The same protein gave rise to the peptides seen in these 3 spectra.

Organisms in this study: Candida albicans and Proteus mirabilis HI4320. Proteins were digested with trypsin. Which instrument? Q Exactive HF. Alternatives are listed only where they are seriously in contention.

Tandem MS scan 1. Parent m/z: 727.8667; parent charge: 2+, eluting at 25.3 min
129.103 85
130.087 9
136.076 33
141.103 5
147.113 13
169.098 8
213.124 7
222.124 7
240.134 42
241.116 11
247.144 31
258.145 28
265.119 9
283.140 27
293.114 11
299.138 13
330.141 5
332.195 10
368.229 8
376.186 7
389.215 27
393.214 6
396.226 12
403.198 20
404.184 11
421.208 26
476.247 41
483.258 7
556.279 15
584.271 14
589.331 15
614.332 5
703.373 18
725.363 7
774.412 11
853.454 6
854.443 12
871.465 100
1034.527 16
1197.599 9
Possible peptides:
#1 KEYYPANLSGGQK (99%)
Ion assignments:
y1-H2O 129.103
y1-NH3 130.087
immonium Y 136.076
int PA-CO 141.103
y1 147.113
int PA 169.098
b2-H2O 240.134
b2-NH3 241.116
b2 258.145
int EY-CO 265.119
int PAN 283.140
int EY 293.114
int SGGQ 330.141
y3 332.195
y4 389.215
a3 393.214
int PANL 396.226
b3-H2O 403.198
b3-NH3 404.184
b3 421.208
y5 476.247
int PANLS 483.258
a4 556.279
b4 584.271
y6 589.331
y7 703.373
y8 774.412
y9-H2O 853.454
y9-NH3 854.443
y9 871.465
y10 1034.527
y11 1197.599

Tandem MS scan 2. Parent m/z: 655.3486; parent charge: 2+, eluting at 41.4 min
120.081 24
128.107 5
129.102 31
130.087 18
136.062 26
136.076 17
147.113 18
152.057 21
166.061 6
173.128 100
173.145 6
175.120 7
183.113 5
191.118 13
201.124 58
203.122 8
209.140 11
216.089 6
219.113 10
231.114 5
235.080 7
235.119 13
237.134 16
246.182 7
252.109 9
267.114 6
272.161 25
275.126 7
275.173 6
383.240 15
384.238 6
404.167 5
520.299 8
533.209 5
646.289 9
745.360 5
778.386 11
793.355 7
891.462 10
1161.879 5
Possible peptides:
#1 SIAFLEEHHVK (99%)
Ion assignments:
immonium F 120.081
y1-H2O 129.102
y1-NH3 130.087
y1 147.113
a2 173.128
b2-H2O 183.113
int AF-CO 191.118
b2 201.124
int HV-CO 209.140
int AF 219.113
int HV 237.134
y2 246.182
b3 272.161
int HH 275.126
y3 383.240
int EHH 404.167
y4 520.299
int EEHH 533.209
y6 778.386
y7 891.462

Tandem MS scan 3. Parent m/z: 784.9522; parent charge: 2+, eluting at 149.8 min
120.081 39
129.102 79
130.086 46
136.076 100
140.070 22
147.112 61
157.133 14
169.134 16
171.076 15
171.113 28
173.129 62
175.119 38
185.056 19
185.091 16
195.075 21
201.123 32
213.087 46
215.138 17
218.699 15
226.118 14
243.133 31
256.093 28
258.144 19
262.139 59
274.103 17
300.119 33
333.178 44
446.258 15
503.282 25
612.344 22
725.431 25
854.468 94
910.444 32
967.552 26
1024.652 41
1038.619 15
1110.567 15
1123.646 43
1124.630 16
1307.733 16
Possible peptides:
#1 RVNELLELVGLADK (99%)
Ion assignments:
y1-H2O 129.102
y1-NH3 130.086
y1 147.112
y2 262.139
y3 333.178
y4 446.258
y5 503.282
b5 612.344
b6 725.431
b7 854.468
b8 967.552
b10 1123.646

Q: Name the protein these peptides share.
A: D-methionine ABC transporter, ATP-binding protein (metN, B4F244, Proteus mirabilis).

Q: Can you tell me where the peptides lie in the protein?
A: RVNELLELVGLADK (120-133), KEYYPANLSGGQK (134-146), SIAFLEEHHVK (326-336).

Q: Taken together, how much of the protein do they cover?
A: Together they cover 38 out of 343 residues (11%).